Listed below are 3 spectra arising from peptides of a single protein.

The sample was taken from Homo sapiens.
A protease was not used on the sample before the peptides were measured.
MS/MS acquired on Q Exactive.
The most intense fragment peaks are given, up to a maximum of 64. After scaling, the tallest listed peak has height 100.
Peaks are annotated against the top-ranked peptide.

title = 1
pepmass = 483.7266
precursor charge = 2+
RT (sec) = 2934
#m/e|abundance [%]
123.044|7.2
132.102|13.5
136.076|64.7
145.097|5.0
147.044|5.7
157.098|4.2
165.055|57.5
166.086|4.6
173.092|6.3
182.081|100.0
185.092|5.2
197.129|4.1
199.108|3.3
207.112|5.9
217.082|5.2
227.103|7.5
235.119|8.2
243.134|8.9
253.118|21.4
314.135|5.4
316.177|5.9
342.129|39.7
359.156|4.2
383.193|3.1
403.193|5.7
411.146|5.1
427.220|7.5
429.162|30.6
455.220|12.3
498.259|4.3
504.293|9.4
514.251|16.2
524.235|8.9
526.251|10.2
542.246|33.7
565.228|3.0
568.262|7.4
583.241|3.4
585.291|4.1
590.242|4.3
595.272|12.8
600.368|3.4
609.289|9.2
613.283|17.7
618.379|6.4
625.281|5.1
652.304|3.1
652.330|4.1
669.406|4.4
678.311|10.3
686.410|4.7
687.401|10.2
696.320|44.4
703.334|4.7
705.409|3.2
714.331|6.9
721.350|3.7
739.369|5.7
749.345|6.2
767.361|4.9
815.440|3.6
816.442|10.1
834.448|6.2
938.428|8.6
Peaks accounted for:
m/z 182.08: y1
m/z 253.12: y2
m/z 185.09: b2
m/z 314.14: b3
m/z 429.16: b4
m/z 542.25: b5
m/z 613.28: b6
m/z 714.33: b7
m/z 524.24: b5-H2O
m/z 595.27: b6-H2O
m/z 696.32: b7-H2O
m/z 767.36: b8-H2O
m/z 157.10: a2
m/z 514.25: a5
m/z 585.29: a6
m/z 145.10: int AT-CO
m/z 173.09: int AT
m/z 199.11: int PE-CO
m/z 227.10: int PE
m/z 342.13: int PED
m/z 526.25: int PEDLA
m/z 136.08: immonium Y
Possible sequences: {"SPEDLATAY": 0.99}

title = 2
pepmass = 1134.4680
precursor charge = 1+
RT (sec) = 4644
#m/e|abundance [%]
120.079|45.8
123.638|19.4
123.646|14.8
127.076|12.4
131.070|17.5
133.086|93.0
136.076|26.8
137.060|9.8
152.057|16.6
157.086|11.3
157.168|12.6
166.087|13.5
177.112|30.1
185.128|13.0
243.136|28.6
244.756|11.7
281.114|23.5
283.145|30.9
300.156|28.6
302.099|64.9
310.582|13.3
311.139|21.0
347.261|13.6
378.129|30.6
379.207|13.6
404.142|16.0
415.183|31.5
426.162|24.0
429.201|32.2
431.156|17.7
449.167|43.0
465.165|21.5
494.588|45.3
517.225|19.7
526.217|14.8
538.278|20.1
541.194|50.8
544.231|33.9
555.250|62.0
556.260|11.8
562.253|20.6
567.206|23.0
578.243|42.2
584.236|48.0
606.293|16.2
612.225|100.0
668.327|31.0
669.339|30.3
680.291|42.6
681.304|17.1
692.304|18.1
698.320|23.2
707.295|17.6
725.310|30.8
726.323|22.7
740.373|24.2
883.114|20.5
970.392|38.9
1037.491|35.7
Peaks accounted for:
m/z 166.09: y1
m/z 281.11: y2
m/z 311.14: b2
m/z 426.16: b3
m/z 541.19: b4
m/z 612.23: b5
m/z 725.31: b6
m/z 283.15: a2
m/z 584.24: a5
m/z 300.16: int DAL
m/z 302.10: int DDA
m/z 378.13: int FDD
m/z 415.18: int DDAL
m/z 429.20: int DALE
m/z 449.17: int FDDA
m/z 120.08: immonium F
m/z 136.08: immonium Y
Possible sequences: {"YFDDALEDF": 0.99}

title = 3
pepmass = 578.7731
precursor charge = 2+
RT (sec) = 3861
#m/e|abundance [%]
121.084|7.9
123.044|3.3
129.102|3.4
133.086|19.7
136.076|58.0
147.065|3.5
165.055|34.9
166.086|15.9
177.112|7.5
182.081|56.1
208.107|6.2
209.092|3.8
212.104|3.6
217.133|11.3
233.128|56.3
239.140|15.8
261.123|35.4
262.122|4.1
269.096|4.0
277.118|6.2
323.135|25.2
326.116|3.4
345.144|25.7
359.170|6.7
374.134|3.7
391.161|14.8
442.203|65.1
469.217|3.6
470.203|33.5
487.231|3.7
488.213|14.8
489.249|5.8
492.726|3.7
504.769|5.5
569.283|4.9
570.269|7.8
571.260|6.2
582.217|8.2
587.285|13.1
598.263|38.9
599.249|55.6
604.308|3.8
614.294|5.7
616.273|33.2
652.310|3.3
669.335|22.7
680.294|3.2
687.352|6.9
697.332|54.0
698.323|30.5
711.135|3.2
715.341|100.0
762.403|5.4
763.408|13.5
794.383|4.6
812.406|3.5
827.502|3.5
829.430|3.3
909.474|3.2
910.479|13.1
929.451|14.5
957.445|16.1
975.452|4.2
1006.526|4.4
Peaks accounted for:
m/z 182.08: y1
m/z 345.14: y2
m/z 487.23: b4
m/z 616.27: b5
m/z 715.34: b6
m/z 975.45: b8
m/z 208.11: b2-H2O
m/z 209.09: b2-NH3
m/z 323.14: b3-NH3
m/z 469.22: b4-H2O
m/z 470.20: b4-NH3
m/z 598.26: b5-H2O
m/z 599.25: b5-NH3
m/z 697.33: b6-H2O
m/z 794.38: b7-H2O
m/z 957.45: b8-H2O
m/z 212.10: int PN
m/z 233.13: int PY-CO
m/z 261.12: int PY
m/z 277.12: int FE
m/z 359.17: int PNF
m/z 391.16: int NFE
m/z 488.21: int PNFE
m/z 587.29: int PNFEV
m/z 136.08: immonium Y
Possible sequences: {"QPNFEVPYY": 0.99}

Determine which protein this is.
Tetratricopeptide repeat protein 32 (TTC32, Q5I0X7).

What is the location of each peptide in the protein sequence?
SPEDLATAY (53-61), QPNFEVPYY (88-96), YFDDALEDF (107-115).

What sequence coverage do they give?
Covered: 27 of 151 residues = 18%.